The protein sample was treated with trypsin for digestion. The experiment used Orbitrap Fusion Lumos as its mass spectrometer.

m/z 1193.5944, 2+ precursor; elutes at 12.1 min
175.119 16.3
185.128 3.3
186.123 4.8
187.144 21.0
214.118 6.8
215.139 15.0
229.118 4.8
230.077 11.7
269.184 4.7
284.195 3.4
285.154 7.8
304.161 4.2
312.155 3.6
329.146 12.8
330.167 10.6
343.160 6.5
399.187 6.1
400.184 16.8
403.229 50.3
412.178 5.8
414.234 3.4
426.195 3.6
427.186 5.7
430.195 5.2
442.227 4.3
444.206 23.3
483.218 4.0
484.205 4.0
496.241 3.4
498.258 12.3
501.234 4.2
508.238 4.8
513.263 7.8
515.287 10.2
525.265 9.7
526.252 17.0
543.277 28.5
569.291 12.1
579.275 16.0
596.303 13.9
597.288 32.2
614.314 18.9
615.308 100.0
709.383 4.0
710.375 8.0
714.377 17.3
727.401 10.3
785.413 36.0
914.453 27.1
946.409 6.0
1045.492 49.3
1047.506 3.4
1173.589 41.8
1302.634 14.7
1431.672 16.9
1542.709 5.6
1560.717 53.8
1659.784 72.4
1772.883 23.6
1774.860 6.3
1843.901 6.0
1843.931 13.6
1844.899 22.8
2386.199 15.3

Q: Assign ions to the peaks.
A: y1 +R 175.119; y2 +E 304.161; y3 +V 403.229; y5 +PD 615.308; y6 +V 714.377; y7 +A 785.413; y8 +E 914.453; y9 +M 1045.492; y10 +K 1173.589; y11 +E 1302.634; y12 +E 1431.672; y13 +E 1560.717; y14 +V 1659.784; y15 +I 1772.883; y16 +A 1843.901; b2 +TL 215.139; b3 +D 330.167; b4 +N 444.206; b5 +V 543.277; b6 +A 614.314; b7 +I 727.401; y4-NH3 501.234; y13-H2O 1542.709; b3-H2O 312.155; b4-H2O 426.195; b4-NH3 427.186; b5-H2O 525.265; b5-NH3 526.252; b6-H2O 596.303; b6-NH3 597.288; b7-H2O 709.383; b7-NH3 710.375; a2 187.144; int(AI) 185.128; int(NV-CO) 186.123; int(NV) 214.118; int(LD) 229.118; int(DN) 230.077; int(VAI) 284.195; int(NVA) 285.154; int(DNV) 329.146; int(LDN) 343.160; int(DNVA) 400.184; int(LDNV) 442.227

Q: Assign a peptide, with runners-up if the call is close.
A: TLDNVAIVEEEKMEAVPDVER
Confidence: 99%

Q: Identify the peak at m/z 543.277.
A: That peak, m/z 543.277, is b5: the first 5 residues (TLDNV), charge 1+.

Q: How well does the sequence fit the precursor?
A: The expected m/z is 1193.5940, making the error +0.4 ppm.

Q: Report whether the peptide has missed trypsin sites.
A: Yes, 1: after K12.

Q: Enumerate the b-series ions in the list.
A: b2, b3, b4, b5, b6 and b7.